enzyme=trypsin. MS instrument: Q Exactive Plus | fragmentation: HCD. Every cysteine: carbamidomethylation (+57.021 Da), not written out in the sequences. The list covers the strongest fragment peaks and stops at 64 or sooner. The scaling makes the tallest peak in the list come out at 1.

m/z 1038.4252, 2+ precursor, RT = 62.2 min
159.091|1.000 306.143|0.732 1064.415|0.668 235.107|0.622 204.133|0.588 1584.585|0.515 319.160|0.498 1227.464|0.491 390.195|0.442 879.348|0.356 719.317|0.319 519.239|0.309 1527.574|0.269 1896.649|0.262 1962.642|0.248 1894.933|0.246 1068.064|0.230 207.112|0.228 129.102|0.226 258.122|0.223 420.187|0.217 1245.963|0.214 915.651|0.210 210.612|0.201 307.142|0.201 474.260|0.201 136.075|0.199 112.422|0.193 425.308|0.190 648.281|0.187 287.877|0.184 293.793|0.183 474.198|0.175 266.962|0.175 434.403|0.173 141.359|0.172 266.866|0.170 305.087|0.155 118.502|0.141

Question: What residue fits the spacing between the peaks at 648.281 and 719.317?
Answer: The distance between the peaks is 71.036, which fits the residue mass of alanine (A), 71.037.

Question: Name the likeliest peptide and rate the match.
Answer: AYAWGGNEYGQCAEEADGK
Reliability: 99%

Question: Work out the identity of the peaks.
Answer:
129.102 → y1-18
136.075 → imm Y
159.091 → imm W
204.133 → y2
207.112 → a2
235.107 → b2
258.122 → internal AW
306.143 → b3
319.160 → y3
390.195 → y4
519.239 → y5
648.281 → y6
719.317 → y7
879.348 → y8

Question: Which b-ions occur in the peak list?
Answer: b2 and b3.

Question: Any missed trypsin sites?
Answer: No site was missed.

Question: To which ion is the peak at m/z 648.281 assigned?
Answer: m/z 648.281 is assigned as y6, that is, the last 6 residues (EEADGK), charge 1+.

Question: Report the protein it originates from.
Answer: RCC1-like domain-containing protein (AXG93_1765s1010, A0A176VGA7), residues 204 to 222.